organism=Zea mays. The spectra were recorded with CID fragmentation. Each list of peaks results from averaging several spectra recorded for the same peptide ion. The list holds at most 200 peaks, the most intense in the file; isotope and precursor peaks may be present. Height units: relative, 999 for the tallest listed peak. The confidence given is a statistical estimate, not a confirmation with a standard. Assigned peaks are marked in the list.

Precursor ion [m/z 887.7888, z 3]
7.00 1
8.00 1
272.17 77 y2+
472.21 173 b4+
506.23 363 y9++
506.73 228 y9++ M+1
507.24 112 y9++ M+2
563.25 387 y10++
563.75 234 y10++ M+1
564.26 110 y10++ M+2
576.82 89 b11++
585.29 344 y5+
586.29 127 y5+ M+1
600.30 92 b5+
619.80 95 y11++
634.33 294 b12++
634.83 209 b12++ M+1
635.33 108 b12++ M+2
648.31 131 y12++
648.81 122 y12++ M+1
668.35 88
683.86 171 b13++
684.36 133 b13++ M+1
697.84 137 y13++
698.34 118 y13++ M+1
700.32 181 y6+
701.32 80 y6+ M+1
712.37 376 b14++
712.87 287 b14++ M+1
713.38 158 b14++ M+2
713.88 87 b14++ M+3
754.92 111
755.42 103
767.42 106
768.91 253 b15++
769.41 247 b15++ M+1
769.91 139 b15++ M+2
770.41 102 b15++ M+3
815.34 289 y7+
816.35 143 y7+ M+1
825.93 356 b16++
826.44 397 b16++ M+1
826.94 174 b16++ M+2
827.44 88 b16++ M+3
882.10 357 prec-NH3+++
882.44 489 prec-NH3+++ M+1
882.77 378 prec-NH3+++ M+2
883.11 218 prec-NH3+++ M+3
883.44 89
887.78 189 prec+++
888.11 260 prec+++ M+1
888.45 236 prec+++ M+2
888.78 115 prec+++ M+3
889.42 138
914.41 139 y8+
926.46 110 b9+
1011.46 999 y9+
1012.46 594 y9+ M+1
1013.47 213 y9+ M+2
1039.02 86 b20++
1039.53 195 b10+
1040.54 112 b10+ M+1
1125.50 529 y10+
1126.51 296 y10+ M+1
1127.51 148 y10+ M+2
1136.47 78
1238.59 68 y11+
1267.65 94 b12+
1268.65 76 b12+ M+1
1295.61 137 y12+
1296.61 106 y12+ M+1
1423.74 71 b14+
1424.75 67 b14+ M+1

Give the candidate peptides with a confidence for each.
GDWIKPGATIIDVGINPVDDPESPR 0.99

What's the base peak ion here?
The peak at m/z 1011.46 belongs to y9+, i.e. the last 9 residues (PVDDPESPR), charge 1+.

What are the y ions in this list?
y2, y5, y6, y7, y8, y9, y10, y11, y12 and y13.